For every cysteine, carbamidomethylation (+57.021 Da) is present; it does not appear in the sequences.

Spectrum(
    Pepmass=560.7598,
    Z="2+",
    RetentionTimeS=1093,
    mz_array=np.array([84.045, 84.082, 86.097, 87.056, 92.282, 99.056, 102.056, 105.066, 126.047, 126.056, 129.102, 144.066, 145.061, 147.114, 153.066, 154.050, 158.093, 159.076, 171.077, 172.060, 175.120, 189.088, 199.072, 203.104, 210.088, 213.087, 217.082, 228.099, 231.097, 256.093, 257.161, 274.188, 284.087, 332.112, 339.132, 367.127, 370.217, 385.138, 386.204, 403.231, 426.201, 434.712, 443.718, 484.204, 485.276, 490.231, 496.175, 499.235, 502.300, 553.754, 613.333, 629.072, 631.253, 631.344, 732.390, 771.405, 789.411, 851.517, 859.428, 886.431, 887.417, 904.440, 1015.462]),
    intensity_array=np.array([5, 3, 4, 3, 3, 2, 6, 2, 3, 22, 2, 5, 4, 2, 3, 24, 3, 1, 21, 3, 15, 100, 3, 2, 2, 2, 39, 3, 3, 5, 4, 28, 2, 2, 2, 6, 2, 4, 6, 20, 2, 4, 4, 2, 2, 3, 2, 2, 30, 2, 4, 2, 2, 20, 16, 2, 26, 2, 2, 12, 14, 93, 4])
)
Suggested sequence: SEDGTEVEVR
ID confidence: 99%
Mods: none
Formula: C44H73N13O21
Precursor mass error: +0.6 ppm
Bonds covered: 8 of 9
Source protein: Eukaryotic translation initiation factor 3 subunit F (FUG_LOCUS35227, A0A2H3FKM3)
Organism: Gibberella zeae
Precursor neutral mass: 1119.505 Da
Ion assignments: 84.045 = imm. E-H2O, 102.056 = imm. E, 158.093 = y1-NH3, 159.076 = int(GT), 175.120 = y1, 189.088 = a2, 199.072 = b2-H2O, 203.104 = int(TE-CO), 213.087 = int(TE-H2O), 217.082 = b2, 231.097 = int(TE), 257.161 = y2-NH3, 274.188 = y2, 332.112 = b3, 386.204 = y3-NH3, 403.231 = y3, 443.718 = y8-H2O++, 485.276 = y4-NH3, 502.300 = y4, 613.333 = y5-H2O, 631.344 = y5, 732.390 = y6, 771.405 = y7-H2O, 789.411 = y7, 886.431 = y8-H2O, 887.417 = y8-NH3, 904.440 = y8

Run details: This sample is of Fusarium graminearum origin. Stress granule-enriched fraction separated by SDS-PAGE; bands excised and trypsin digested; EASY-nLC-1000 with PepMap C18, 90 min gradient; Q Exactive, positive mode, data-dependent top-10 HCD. Experimental condition: extract: stress granule-enriched fraction. Protein digestion was performed with trypsin. Instrument used: Q Exactive.